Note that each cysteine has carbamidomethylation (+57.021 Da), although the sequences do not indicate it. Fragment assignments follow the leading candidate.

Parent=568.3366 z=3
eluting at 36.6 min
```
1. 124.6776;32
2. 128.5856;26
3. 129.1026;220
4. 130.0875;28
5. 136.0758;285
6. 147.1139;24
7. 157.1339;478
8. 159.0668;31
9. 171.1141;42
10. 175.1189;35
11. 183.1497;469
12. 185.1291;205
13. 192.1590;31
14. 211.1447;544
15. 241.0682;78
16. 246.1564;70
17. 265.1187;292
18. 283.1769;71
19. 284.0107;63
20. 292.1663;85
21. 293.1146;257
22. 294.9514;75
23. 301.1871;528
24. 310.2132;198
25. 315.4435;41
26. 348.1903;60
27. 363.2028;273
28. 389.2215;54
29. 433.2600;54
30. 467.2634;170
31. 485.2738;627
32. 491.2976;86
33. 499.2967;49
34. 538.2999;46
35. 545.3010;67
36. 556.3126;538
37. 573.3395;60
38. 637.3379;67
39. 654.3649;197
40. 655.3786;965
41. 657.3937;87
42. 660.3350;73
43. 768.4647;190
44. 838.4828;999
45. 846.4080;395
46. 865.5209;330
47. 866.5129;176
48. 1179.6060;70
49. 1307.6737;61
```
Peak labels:
| m/z | ion |
|---|---|
| 147.1139 | y1 |
| 301.1871 | y3 |
| 485.2738 | y5 |
| 556.3126 | y6 |
| 655.3786 | y7 |
| 768.4647 | y8 |
| 865.5209 | y9 |
| 433.2600 | y9(2+) |
| 185.1291 | b2 |
| 348.1903 | b3 |
| 573.3395 | b5 |
| 838.4828 | b8 |
| 129.1026 | y1-H2O |
| 130.0875 | y1-NH3 |
| 283.1769 | y3-H2O |
| 467.2634 | y5-H2O |
| 538.2999 | y6-H2O |
| 157.1339 | a2 |
| 171.1141 | VA internal |
| 183.1497 | PL-CO internal |
| 211.1447 | PL internal |
| 292.1663 | YK internal |
| 310.2132 | PLV internal |
| 363.2028 | PPPA internal |
| 389.2215 | YKP internal |
| 136.0758 | immonium Y |
Possible sequences:
1) ALYKPPPAPLVAPSPGK, probability 99%
Mods: none
Chemical formula: C82H131N19O20
Monoisotopic mass: 1701.9818 Da
Error: +3.6 ppm
Intensity explained: 76%
Bond coverage: 10 of 16
Protein: Chromobox protein homolog 6 (CBX6, O95503)
Position in protein: 233-249
Protein's organism: Homo sapiens
Observed mass: 1701.988 Da

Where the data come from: The origin of the sample is Homo sapiens. The data were collected using HCD fragmentation.